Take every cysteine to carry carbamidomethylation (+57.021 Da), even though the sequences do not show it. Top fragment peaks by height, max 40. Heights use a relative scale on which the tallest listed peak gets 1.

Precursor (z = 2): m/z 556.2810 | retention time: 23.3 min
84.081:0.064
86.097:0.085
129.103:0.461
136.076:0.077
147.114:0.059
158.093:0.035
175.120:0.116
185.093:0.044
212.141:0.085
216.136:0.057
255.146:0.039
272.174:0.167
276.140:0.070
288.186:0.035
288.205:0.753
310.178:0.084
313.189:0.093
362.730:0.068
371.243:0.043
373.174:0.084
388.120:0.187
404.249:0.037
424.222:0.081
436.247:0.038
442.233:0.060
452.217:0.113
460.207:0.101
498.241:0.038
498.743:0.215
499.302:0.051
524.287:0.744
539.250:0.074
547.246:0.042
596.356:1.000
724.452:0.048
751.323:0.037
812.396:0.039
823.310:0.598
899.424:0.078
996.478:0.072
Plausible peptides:
1. [-18.0106]-EEM[+15.9949]KPQVPR (likely)
Observed mass: 1110.547 Da
Matched peaks: 175.120 y1, 272.174 y2, 371.243 y3, 499.302 y4, 596.356 y5, 724.452 y6, 362.730 y6²⁺, 436.247 y7²⁺, 388.120 b3, 158.093 y1-NH3, 255.146 y2-NH3, 404.249 y7-CH4SO²⁺, 452.217 b4-CH4SO, 524.287 prec-CH4SO²⁺, 84.081 imm K-NH3

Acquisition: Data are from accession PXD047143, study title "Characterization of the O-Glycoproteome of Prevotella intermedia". Organism of origin: Prevotella intermedia ATCC 25611 = DSM 20706. Recorded for this sample: strain: ATCC 25611. Enzyme used for proteolysis: trypsin. What were the spectra measured on? Orbitrap Fusion Lumos.